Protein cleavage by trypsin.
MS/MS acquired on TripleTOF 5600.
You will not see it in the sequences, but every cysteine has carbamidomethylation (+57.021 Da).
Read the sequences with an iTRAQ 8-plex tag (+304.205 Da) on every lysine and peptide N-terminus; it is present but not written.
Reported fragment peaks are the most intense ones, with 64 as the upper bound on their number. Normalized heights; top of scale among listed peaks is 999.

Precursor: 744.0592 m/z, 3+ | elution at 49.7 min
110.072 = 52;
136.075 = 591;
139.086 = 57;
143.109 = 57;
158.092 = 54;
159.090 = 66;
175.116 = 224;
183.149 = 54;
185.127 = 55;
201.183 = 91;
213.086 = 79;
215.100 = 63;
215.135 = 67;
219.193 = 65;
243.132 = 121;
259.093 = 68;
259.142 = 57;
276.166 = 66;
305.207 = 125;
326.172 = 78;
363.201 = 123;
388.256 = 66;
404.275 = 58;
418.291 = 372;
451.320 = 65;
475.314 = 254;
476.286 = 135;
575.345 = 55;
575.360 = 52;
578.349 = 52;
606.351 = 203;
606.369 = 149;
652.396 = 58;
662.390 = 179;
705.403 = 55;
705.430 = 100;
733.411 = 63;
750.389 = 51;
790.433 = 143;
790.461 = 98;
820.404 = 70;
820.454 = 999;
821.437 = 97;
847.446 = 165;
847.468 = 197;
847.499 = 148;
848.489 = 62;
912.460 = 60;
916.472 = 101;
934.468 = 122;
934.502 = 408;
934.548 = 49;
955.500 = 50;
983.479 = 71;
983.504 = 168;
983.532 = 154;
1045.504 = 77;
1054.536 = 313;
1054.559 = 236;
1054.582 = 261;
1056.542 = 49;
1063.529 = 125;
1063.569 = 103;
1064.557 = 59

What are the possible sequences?
IGMVDYALESGGASVISTR
Assignment confidence: 0.99

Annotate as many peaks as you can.
136.075 (Imm-Y), 158.092 (y1-NH3), 175.116 (y1), 185.127 (int. AL), 215.100 (int. VD), 243.132 (int. LE), 259.142 (y2-NH3), 276.166 (y2), 363.201 (y3), 418.291 (b1), 475.314 (b2), 476.286 (y4), 575.345 (y5), 606.351 (b3), 662.390 (y6), 705.430 (b4), 733.411 (y7), 790.433 (y8), 820.454 (b5), 847.468 (y9), 916.472 (y10-H2O), 934.502 (y10), 983.504 (b6), 1054.559 (b7), 1063.529 (y11)

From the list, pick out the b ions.
b1, b2, b3, b4, b5, b6 and b7.

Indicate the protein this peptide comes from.
SUN domain-containing protein (SUN2, A0ABI7YQ98), residues 570 to 588.

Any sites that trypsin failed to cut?
Count: 0.